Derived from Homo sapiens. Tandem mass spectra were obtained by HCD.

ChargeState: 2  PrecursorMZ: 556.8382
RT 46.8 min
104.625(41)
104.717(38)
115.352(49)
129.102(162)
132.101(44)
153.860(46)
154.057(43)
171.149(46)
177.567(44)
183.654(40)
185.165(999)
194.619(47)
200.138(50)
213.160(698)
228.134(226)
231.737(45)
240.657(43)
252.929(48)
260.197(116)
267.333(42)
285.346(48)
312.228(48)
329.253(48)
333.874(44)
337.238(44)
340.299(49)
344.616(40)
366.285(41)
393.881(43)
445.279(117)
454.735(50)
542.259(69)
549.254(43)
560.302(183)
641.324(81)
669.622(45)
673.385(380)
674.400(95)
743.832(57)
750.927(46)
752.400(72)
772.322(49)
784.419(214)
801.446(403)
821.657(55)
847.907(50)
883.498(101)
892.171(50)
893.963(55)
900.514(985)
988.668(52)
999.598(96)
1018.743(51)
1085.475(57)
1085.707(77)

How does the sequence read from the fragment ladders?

At charge 2+, a precursor m/z of 556.8382 gives a neutral mass of 1111.662 Da.

y series, read from the C-terminus, beginning at water plus a proton (19.018):
y1 132.101: +113.083 = L/I
y2 260.197: +128.096 = K
y4 445.279: +185.082 = possibly A + N, or G + Q (order not shown)
y5 560.302: +115.023 = D
y6 673.385: +113.083 = L/I
y7 801.446: +128.061 = Q
y8 900.514: +99.068 = V
y9 999.598: +99.084 = V
The last y ion falls 113.07 short of MH+, which corresponds to L/I

Start at 1.007 (a proton) and follow the b series from the N-terminus:
b2 213.160: +212.153 = possibly L/I + V (order not shown)
b3 312.228: +99.068 = V

Combined: LVVQLD<185.082>KL. These steps give only the mass of each gap. Mass does not tell L from I, so L stands for either.

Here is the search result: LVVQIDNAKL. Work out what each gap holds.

NA weighs 185.080, for the gap of 185.082.
Whole peptide: calculated 1111.660 Da, measured 1111.662.

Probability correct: 99%
Assigned peaks:
132.101 y1+
185.165 a2+
200.138 int(AK)
213.160 b2+
228.134 int(VQ)
260.197 y2+
312.228 b3+
445.279 y4+
560.302 y5+
673.385 y6+
784.419 y7-NH3+
801.446 y7+
883.498 y8-NH3+
900.514 y8+
999.598 y9+